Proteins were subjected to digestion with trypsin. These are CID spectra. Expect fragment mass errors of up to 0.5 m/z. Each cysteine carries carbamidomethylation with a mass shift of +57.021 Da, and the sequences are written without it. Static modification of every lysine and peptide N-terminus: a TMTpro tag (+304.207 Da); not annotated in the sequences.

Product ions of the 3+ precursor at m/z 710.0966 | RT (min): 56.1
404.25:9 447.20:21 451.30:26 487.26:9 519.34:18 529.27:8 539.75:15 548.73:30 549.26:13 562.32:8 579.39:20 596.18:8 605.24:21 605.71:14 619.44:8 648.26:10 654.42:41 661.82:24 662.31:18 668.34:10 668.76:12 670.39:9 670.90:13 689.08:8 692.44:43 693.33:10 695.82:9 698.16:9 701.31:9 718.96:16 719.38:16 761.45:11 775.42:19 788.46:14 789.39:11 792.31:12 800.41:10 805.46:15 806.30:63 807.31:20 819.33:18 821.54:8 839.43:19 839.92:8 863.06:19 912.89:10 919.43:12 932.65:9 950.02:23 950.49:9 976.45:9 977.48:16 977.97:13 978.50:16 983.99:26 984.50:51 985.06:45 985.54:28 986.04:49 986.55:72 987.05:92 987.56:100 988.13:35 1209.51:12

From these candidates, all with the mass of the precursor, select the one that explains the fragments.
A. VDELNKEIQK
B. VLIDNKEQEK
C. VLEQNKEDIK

A
Matched b and y ion counts: 14 for A, 7 for B and 5 for C.

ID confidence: confident, 99%
What each peak is: 692.44 -> y3, 654.42 -> b6++, 451.30 -> y1, 579.39 -> y2, 863.06 -> y9++, 775.42 -> b8++, 839.43 -> b9++, 519.34 -> b2, 718.96 -> b7++, 805.46 -> y8++, 761.45 -> b4, 648.26 -> b3, 693.33 -> y3 isotope, 404.25 -> b1, 821.54 -> y4, 562.32 -> y2-NH3